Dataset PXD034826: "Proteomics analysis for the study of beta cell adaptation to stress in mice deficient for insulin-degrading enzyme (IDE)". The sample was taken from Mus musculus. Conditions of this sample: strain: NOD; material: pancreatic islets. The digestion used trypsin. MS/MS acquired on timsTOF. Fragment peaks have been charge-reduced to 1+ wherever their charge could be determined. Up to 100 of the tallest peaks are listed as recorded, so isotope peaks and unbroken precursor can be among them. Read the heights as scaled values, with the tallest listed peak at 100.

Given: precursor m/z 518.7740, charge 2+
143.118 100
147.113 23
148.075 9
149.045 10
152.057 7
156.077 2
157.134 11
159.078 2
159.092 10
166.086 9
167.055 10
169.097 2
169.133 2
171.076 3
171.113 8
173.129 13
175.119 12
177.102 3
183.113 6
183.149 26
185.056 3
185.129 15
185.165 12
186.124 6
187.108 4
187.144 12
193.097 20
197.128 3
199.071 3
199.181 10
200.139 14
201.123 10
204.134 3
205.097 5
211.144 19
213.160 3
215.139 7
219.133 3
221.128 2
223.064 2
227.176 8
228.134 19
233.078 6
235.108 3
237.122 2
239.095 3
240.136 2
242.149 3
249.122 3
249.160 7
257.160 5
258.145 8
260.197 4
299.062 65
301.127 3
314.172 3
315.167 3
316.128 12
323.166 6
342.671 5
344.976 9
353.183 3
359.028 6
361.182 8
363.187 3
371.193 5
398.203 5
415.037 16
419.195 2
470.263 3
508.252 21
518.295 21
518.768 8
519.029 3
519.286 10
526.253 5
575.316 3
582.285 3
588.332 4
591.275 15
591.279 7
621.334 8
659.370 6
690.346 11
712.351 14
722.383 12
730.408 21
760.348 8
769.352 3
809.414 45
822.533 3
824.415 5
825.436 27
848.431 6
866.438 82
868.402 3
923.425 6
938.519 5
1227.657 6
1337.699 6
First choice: [Carbamidomethyl]-IGSTIFGER, probability 80%; or other, probability 20%
Peaks accounted for:
* 143.118 = a_1
* 171.113 = b_1
* 175.119 = y_1
* 200.139 = a_2
* 228.134 = b_2
* 315.167 = b_3
* 353.183 = y_6-NH3++
* 361.182 = y_3
* 398.203 = b_4-H2O
* 508.252 = y_4
* 621.334 = y_5
* 722.383 = y_6
* 809.414 = y_7
* 848.431 = y_8-H2O
* 866.438 = y_8